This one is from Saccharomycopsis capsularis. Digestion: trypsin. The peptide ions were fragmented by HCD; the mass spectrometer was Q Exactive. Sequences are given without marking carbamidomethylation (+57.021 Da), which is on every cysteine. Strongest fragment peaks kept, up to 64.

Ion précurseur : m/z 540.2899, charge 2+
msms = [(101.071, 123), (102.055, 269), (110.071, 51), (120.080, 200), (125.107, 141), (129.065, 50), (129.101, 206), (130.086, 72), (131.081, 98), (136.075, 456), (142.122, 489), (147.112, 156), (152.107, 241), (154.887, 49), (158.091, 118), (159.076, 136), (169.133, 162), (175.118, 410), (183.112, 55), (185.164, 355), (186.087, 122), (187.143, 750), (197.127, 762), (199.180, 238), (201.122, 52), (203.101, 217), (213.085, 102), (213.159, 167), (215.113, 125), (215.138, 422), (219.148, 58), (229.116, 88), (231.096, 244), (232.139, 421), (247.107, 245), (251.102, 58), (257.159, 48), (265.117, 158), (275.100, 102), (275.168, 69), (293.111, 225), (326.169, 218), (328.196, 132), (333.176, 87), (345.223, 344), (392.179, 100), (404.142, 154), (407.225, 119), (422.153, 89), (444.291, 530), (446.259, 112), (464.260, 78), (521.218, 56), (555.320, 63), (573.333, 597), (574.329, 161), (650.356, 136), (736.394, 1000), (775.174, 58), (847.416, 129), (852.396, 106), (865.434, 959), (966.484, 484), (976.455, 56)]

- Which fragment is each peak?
  y(1) at 175.12, y(2) at 232.14, y(3) at 345.22, y(4) at 444.29, y(5) at 573.33, y(6) at 736.39, y(7) at 865.43, y(8) at 966.48, b(2) at 215.14, y(1)-NH3 at 158.09, y(2)-NH3 at 215.11, y(3)-NH3 at 328.20, y(5)-H2O at 555.32, b(2)-H2O at 197.13, b(3)-H2O at 326.17, a(2) at 187.14, internal VI-CO at 185.16, internal EV-CO at 201.12, internal TE-CO at 203.10, internal TE-H2O at 213.09, internal VI at 213.16, internal EV at 229.12, internal TE at 231.10, internal EY-CO at 265.12, internal EY-H2O at 275.10, internal EY at 293.11, internal YEV at 392.18, internal EYE-H2O at 404.14, internal EYE at 422.15, internal EYEV at 521.22, imm(E) at 102.06, imm(Y) at 136.08

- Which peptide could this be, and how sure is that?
  1. LTEYEVIGR (confidence 99%)

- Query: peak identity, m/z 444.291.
  The ion y(4) gives the peak at m/z 444.291; it corresponds to the last 4 residues (VIGR), charge 1+.

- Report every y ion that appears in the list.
  y1, y2, y3, y4, y5, y6, y7 and y8.